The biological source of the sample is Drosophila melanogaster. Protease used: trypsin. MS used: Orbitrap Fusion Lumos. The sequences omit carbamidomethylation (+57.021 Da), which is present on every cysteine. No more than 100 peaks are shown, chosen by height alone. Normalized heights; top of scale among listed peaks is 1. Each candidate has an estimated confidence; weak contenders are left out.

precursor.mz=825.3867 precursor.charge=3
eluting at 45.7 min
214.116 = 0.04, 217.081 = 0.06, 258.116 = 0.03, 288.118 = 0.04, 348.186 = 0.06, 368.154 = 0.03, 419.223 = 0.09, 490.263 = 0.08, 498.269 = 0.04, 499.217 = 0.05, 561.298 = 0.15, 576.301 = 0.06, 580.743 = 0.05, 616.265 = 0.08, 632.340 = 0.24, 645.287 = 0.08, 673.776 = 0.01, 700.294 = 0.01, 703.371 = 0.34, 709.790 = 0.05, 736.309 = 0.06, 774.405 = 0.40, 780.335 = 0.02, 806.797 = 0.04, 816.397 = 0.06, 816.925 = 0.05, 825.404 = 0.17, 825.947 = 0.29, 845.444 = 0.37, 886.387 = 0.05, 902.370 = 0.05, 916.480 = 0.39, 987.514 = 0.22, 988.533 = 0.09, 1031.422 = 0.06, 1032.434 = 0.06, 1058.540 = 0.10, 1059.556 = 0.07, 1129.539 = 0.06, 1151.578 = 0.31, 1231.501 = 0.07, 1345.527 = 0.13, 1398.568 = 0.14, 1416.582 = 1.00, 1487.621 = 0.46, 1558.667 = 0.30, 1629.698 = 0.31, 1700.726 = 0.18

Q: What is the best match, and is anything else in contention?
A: SEATQQQEEEANAAAAAAAAAAASNK - 99%

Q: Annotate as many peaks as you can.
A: 1416.582 = b13, 1487.621 = b14, 774.405 = y9, 916.480 = y11, 845.444 = y10, 703.371 = y8, 1629.698 = b16, 1558.667 = b15, 632.340 = y7, 987.514 = y12, 1700.726 = b17, 561.298 = y6, 1398.568 = b13-H2O, 1345.527 = b12, 1058.540 = y13, 419.223 = y4, 645.287 = b6, 490.263 = y5, 1231.501 = b11, 348.186 = y3, 1129.539 = y24 2+, 1031.422 = b9, 217.081 = b2, 902.370 = b8, 499.217 = b5-H2O, 214.116 = internal-AAA, 288.118 = b3

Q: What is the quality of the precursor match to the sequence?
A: The m/z calculates to 825.3845, so the error is +2.7 ppm.